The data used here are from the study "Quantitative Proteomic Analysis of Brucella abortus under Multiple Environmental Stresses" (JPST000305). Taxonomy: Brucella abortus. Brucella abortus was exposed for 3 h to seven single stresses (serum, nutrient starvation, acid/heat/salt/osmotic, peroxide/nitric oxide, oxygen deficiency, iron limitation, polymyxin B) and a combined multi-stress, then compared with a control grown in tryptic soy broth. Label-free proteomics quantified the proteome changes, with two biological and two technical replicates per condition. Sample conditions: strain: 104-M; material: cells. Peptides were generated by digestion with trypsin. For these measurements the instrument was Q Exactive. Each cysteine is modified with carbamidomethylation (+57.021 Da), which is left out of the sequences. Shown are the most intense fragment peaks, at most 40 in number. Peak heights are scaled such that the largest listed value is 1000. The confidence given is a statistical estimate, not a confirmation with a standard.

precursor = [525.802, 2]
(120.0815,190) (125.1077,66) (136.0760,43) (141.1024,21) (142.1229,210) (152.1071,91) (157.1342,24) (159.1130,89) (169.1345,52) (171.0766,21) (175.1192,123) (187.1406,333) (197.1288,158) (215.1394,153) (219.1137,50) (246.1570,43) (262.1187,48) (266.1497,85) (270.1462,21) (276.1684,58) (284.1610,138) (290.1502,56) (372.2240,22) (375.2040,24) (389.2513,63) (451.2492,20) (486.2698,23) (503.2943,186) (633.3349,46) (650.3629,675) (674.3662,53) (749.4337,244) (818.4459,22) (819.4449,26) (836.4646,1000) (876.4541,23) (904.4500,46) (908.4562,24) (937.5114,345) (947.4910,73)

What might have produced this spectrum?
1) LTSVFNLTR | 0.99

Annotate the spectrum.
y7 (836.46), y5 (650.36), y8 (937.51), y6 (749.43), imm. F (120.08), y4 (503.29), b2-H2O (197.13), b2 (215.14), b3-H2O (284.16), y1 (175.12), y3 (389.25), y2 (276.17), FN internal (262.12), y5-NH3 (633.33), y7-NH3 (819.44), FNL internal (375.20), y4-NH3 (486.27), y7-H2O (818.45), y3-NH3 (372.22)

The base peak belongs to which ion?
The signal at m/z 836.4646 is annotated y7: the last 7 residues (SVFNLTR), charge 1+.

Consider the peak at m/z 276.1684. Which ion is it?
For m/z 276.1684, the assignment is y2: the last 2 residues (TR), charge 1+.